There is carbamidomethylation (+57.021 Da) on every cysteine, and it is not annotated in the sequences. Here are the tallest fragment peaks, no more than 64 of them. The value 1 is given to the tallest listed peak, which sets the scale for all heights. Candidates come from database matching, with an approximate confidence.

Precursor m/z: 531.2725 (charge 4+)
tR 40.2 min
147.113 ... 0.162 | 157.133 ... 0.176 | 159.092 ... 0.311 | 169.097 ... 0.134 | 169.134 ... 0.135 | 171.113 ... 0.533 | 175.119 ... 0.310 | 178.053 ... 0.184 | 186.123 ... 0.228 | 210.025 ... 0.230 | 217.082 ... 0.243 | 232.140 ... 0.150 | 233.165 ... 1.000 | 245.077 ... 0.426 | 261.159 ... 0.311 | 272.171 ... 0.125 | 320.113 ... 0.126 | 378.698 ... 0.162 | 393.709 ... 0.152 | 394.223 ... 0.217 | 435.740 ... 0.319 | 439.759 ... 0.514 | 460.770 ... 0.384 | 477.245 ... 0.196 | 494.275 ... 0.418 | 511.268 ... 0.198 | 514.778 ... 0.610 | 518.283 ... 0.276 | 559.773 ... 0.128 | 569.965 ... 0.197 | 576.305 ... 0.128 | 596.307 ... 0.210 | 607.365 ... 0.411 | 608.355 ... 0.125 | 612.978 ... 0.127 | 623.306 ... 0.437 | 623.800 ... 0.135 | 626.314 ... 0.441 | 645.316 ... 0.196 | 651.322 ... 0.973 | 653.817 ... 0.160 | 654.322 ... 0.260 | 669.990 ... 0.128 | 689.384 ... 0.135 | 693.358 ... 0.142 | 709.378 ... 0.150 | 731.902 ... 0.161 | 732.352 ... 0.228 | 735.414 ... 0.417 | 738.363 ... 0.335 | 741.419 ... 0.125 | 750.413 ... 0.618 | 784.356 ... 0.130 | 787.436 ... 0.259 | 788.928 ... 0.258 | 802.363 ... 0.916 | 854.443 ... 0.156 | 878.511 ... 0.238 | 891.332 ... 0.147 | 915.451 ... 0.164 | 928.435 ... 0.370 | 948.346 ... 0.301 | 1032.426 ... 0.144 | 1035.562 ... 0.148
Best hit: AVDEMNGKELN[+0.9840]GKQIYVGR - very high, 99%
PTMs: deamidation on N11 | Theoretical neutral mass: 2121.0525 Da | Share of listed intensity explained: 29% | Measured neutral mass: 2121.061 Da
Fragment annotation: 171.113 is b2, 175.119 is y1, 232.140 is y2, 460.770 is y8++, 477.245 is y4-NH3, 494.275 is y4, 518.283 is y9++, 569.965 is y15+++, 607.365 is y5, 612.978 is y16+++, 651.322 is y17+++, 731.902 is y13++, 735.414 is y6, 788.928 is y14++, 854.443 is y15++, 1035.562 is y9

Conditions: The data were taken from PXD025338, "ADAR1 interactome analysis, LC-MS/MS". Organism(s): Homo sapiens. Sample details: strain: HEK-293T; material: cells. Peptides were produced with trypsin as the protease. For these measurements the instrument was Q Exactive and fragmentation was done by HCD.